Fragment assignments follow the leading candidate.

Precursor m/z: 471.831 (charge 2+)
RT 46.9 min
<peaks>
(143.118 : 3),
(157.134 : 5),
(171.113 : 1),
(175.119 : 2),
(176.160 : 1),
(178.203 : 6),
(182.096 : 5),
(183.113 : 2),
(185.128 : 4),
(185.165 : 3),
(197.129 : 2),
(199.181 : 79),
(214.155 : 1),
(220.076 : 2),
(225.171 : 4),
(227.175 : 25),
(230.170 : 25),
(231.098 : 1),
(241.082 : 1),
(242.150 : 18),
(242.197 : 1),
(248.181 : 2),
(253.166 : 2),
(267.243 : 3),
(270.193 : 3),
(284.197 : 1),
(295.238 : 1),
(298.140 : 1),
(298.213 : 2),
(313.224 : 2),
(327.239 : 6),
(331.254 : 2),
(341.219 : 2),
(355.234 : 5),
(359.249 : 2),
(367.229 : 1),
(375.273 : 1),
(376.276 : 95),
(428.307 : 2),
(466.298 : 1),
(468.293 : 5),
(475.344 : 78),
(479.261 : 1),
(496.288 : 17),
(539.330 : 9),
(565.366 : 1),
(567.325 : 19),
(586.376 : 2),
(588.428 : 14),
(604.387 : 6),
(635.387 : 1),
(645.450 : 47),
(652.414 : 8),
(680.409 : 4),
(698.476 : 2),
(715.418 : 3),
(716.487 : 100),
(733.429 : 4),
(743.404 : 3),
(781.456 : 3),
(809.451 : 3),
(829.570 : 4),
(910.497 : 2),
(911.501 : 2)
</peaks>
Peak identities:
376.276,y1
475.344,y2
588.428,y3
645.450,y4
716.487,y5
829.570,y6
227.175,b2
298.213,b3
355.234,b4
359.249,y1-NH3
199.181,a2
327.239,a4
143.118,GL-CO internal
157.134,IA-CO internal
171.113,GL internal
185.128,IA internal
242.150,IAG internal
341.219,AGLV internal
230.170,intact tag
Rank 1: IIAGLVK[TMT6plex] (99%)
Mods: a TMT 6/10/11-plex tag on K7
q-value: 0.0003
Neutral mass: 941.647 Da
Order not shown by the fragments: none

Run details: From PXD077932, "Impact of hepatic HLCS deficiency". The sample is from Mus musculus. Digestion was done with trypsin. Instrument = Orbitrap Fusion Lumos; fragmentation = HCD.